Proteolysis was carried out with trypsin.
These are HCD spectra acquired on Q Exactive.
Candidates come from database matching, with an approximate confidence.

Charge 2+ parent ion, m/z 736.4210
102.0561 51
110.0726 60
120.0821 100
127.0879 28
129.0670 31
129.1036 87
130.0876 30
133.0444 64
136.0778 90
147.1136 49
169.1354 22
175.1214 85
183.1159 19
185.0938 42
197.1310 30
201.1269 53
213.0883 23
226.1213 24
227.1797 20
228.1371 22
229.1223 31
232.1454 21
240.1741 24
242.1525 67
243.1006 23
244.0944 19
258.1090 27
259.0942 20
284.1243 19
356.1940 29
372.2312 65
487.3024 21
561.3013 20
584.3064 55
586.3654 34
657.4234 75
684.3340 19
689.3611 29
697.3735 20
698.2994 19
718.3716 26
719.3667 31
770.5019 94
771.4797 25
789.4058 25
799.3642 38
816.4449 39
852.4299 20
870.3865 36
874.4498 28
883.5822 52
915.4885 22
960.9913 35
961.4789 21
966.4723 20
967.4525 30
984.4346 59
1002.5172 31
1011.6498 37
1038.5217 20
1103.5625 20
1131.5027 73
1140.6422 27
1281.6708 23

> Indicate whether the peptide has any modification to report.
No, none to report.

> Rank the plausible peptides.
#1 TTEEQLLAVQAIR [99%]

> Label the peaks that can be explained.
E immonium 102.0561
y(1) 175.1214
b(2)-H2O 185.0938
y(4) 487.3024
y(5) 586.3654
y(6) 657.4234
b(6)-H2O 684.3340
y(7) 770.5019
y(8) 883.5822
y(9) 1011.6498

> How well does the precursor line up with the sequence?
The deviation from the calculated m/z of 736.4094 is +15.8 ppm.